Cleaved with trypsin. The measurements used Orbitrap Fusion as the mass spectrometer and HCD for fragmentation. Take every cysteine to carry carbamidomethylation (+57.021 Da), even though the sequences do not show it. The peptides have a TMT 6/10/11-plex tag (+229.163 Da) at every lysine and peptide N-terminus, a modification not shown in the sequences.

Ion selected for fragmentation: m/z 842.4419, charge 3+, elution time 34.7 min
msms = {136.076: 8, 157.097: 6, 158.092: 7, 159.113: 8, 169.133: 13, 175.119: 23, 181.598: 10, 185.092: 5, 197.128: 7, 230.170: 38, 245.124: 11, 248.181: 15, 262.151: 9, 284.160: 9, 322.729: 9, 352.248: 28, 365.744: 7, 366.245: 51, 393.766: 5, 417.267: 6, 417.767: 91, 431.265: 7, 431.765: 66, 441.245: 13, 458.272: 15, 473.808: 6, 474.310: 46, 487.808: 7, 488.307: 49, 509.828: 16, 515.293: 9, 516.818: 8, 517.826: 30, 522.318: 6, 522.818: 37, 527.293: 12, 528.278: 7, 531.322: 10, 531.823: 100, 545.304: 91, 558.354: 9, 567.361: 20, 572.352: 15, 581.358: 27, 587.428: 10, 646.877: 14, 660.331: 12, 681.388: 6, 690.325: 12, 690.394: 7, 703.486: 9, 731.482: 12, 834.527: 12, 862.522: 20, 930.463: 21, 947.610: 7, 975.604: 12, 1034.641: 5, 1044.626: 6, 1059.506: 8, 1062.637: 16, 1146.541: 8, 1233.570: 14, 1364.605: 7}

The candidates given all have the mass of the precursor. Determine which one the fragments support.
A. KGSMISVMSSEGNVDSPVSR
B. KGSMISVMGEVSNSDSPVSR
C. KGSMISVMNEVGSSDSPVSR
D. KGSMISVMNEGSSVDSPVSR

Option A, KGSMISVMSSEGNVDSPVSR. Matched b and y ions per candidate: 23 for A, 19 for B, 19 for C and 19 for D.

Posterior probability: 99%
Annotated peaks: int SP-CO (157.097); y1-NH3 (158.092); int PV-CO (169.133); y1 (175.119); int SP (185.092); int PV (197.128); cleaved tag (230.170); y2-NH3 (245.124); y2 (262.151); int SPV (284.160); b2++ (322.729); b3++ (366.245); b4++ (431.765); y4-NH3 (441.245); y4 (458.272); b5++ (488.307); b6-H2O++ (522.818); y5-H2O (527.293); y5-NH3 (528.278); b6++ (531.823); y5 (545.304); b7-H2O++ (572.352); b7++ (581.358); b1 (587.428); b8++ (646.877); y6 (660.331); b9-H2O++ (681.388); b9++ (690.394); a3 (703.486); b3 (731.482); a4 (834.527); b4 (862.522); y9 (930.463); a5 (947.610); b5 (975.604); a6 (1034.641); b6-H2O (1044.626); y10 (1059.506); b6 (1062.637); y11 (1146.541); y12 (1233.570); y13 (1364.605)